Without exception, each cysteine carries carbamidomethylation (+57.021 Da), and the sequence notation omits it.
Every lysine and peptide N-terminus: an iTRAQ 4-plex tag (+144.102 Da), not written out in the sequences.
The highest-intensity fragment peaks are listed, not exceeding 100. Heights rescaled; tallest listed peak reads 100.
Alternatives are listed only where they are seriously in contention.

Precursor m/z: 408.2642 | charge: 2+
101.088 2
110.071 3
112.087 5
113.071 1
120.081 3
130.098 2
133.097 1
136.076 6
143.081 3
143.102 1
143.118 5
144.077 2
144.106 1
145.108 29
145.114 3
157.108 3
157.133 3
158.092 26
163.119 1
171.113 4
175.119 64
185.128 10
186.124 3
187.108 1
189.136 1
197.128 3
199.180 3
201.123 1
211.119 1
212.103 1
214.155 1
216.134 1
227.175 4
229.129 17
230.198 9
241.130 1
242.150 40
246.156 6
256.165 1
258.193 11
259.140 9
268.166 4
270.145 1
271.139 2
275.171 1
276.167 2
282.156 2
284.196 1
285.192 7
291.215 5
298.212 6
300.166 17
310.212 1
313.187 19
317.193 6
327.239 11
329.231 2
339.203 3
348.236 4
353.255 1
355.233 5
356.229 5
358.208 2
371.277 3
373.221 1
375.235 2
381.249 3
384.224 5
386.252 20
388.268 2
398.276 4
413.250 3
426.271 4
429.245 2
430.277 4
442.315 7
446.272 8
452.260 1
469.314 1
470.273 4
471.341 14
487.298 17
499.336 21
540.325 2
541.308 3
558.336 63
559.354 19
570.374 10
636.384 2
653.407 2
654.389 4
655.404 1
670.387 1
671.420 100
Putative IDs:
- LAGLAAR	99%
Modifications: only the fixed ones; Formula: C33[13C]3H66N11[15N]O9; Theoretical neutral mass: 814.5147 Da; Bonds covered: 6 of 6; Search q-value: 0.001; Species: Mus musculus; Precursor neutral mass: 814.514 Da; Residues the ladder does not order: none
Marked peaks: [(175.119, "y1"), (246.156, "y2"), (317.193, "y3"), (430.277, "y4"), (487.298, "y5"), (558.336, "y6"), (258.193, "b1"), (329.231, "b2"), (386.252, "b3"), (499.336, "b4"), (570.374, "b5"), (157.108, "y1-H2O"), (158.092, "y1-NH3"), (229.129, "y2-NH3"), (300.166, "y3-NH3"), (413.250, "y4-NH3"), (470.273, "y5-NH3"), (541.308, "y6-NH3"), (230.198, "a1"), (471.341, "a4"), (143.081, "int(AA)"), (143.118, "int(GL-CO)"), (157.133, "int(LA-CO)"), (171.113, "int(GL)"), (185.128, "int(LA)"), (242.150, "int(AGL)"), (256.165, "int(LAA)"), (313.187, "int(AGLA)"), (112.087, "imm. R-NH3"), (145.108, "whole tag")]

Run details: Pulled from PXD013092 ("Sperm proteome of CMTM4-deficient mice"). Sample species: Mus musculus. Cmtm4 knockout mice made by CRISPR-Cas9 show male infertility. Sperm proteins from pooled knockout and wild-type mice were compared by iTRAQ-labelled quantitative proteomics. Sample conditions: material: sperm; itraq mix: Cmtm4 knockout and wild type. Protease for the digest: trypsin. Instrument of acquisition: Q Exactive.